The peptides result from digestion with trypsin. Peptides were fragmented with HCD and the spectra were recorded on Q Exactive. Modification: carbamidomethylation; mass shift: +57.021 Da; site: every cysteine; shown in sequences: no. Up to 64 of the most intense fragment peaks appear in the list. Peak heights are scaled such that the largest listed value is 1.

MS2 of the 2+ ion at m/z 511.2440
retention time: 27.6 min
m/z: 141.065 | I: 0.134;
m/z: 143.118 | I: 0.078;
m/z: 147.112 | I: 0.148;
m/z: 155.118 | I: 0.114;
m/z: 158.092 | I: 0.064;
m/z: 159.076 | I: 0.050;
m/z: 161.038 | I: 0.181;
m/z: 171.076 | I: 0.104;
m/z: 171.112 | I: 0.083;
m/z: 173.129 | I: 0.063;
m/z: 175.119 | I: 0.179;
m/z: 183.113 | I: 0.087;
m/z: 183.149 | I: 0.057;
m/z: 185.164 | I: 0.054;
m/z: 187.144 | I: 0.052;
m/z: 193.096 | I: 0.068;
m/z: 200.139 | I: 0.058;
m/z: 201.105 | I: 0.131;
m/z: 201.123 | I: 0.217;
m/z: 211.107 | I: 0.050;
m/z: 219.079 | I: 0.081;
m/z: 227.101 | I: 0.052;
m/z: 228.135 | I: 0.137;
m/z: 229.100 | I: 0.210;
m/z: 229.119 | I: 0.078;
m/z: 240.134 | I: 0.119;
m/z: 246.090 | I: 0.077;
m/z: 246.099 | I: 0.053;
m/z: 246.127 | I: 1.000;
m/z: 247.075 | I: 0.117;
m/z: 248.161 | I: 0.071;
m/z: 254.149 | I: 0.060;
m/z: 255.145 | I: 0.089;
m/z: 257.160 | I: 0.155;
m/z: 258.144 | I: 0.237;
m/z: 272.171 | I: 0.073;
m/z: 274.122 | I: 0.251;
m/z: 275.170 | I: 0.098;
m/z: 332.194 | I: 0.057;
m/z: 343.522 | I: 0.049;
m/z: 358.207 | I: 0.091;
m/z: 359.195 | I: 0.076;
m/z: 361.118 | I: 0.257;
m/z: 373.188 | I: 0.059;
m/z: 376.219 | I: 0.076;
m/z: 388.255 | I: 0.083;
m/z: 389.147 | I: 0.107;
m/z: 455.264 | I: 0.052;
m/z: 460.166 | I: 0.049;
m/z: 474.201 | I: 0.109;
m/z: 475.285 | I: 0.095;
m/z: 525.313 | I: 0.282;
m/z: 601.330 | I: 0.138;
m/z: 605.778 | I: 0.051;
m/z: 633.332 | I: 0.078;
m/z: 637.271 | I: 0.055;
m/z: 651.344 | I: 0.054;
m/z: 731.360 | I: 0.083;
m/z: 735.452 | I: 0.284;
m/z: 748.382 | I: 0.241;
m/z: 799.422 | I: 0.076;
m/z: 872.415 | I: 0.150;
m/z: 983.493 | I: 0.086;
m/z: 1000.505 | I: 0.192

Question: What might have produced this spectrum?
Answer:
- CLDMNLQK | 95%

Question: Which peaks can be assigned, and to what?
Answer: 147.112 y1, 246.127 a2, 257.160 y2-H2O, 258.144 y2-NH3, 274.122 b2, 275.170 y2, 361.118 DMN internal, 388.255 y3, 389.147 b3, 474.201 LDMN internal, 633.332 y5